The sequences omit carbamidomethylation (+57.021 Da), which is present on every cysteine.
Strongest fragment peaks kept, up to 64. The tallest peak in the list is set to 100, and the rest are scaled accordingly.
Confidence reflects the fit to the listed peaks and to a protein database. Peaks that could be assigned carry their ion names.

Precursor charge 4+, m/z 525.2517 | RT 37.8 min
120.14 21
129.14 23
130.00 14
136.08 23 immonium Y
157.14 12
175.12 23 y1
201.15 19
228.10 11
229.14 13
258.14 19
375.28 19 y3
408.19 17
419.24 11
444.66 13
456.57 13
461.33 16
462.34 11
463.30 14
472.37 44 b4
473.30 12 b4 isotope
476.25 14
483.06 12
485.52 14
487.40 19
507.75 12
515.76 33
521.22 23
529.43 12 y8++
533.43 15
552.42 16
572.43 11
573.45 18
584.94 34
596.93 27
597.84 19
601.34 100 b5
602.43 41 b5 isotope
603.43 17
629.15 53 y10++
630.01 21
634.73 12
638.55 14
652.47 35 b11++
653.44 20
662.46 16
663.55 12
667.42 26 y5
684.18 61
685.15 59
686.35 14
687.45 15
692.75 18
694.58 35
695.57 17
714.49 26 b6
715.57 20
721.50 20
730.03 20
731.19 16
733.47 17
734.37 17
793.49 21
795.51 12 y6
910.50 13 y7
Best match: SRLDELQAQM[+15.9949]DKYEAER 99%
Chemical formula: C86H140N26O33S; Bonds covered: 10 of 16; Source protein: Brf1p family coiled coil protein (TGME49_232440, A0A125YMJ4); Observed mass: 2096.978 Da; Residues whose order the peaks leave open: S1-D4, A8-Q9, Y13-E14, A15-E16

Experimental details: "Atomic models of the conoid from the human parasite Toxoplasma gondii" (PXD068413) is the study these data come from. The specimen is from Toxoplasma gondii. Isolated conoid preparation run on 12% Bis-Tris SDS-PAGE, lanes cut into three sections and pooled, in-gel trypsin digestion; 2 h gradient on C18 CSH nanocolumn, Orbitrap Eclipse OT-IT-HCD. Digest: trypsin. MS used: Orbitrap Eclipse. Low-resolution MS/MS; allow 0.5 m/z on fragment masses.